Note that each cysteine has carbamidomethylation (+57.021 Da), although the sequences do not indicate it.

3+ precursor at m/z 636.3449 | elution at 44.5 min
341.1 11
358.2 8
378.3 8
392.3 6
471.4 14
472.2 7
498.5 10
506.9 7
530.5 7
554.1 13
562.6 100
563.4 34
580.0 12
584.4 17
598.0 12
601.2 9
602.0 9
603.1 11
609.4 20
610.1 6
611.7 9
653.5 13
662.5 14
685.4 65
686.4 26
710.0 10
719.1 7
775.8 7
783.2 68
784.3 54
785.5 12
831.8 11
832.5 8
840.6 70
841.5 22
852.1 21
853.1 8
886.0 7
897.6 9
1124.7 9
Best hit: M[Oxidation]GPDRPIPDQVTIINPK (confidence 99%)
Molecular formula: C83H139N23O26S; Precursor error: +7.7 ppm; Bonds covered: 8 of 16; Order not shown by the fragments: M1-G2, P3-I7, P8-D9, Q10-V11, P16-K17
What each peak is:
358.2,y3
471.4,y4
584.4,y5
685.4,y6
1124.7,y10
852.1,y15(2+)
783.2,b7
392.3,b7(2+)
498.5,b9(2+)
611.7,b11(2+)
662.5,b12(2+)
719.1,b13(2+)
775.8,b14(2+)
832.5,b15(2+)
341.1,y3-NH3
653.5,b12-H2O(2+)
710.0,b13-H2O(2+)
562.6,b10(2+) or y10(2+)
686.4,y6 iso1

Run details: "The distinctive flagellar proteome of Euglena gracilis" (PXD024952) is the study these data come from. Species: Euglena gracilis. Proteomic study of the flagella and pellicle of the photosynthetic protist Euglena gracilis. Isolated flagellar and pellicle fractions were each compared with whole cell lysate, three replicates each, to find proteins enriched in each fraction. Sample details: strain: Z1; medium: Hutner's medium; material: flagellar fraction. Proteolytic enzyme: trypsin. The fragmentation method was CID, and the measurements were made on LTQ Orbitrap Velos. Low-resolution MS/MS; allow 0.5 m/z on fragment masses.